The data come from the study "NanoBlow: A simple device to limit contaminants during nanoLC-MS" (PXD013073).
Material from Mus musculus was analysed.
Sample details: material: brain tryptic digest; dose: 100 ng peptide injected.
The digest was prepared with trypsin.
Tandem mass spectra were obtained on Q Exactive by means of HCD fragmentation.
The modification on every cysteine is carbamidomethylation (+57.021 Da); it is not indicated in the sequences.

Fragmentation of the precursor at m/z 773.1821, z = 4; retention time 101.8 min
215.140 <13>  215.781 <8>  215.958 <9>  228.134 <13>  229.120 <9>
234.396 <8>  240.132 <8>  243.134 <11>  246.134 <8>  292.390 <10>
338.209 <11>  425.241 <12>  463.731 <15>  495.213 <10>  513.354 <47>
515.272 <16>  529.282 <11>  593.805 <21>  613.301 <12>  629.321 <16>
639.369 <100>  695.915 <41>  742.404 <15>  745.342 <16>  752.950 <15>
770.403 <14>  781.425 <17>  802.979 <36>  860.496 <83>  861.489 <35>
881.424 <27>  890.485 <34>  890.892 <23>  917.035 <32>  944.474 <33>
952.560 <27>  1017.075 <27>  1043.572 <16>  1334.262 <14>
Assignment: KEGN[Deamidated]ASGVSLLEALDTILPPTRPTDKPLR
How sure: 75%
Next best: n/a
Observed mass: 3088.699 Da
What each peak is: int TI = 215.14, int LD = 229.12, b2-H2O+ = 240.13, int LE = 243.13, b10-H2O++ = 463.73, y4+ = 513.35, b11++ = 529.28, b12++ = 593.81, b13++ = 629.32, y11++ = 639.37, y12++ = 695.92, y14++ = 802.98, y15++ = 860.50, y16++ = 917.04, b10+ = 944.47, y17++ = 952.56, y18++ = 1017.08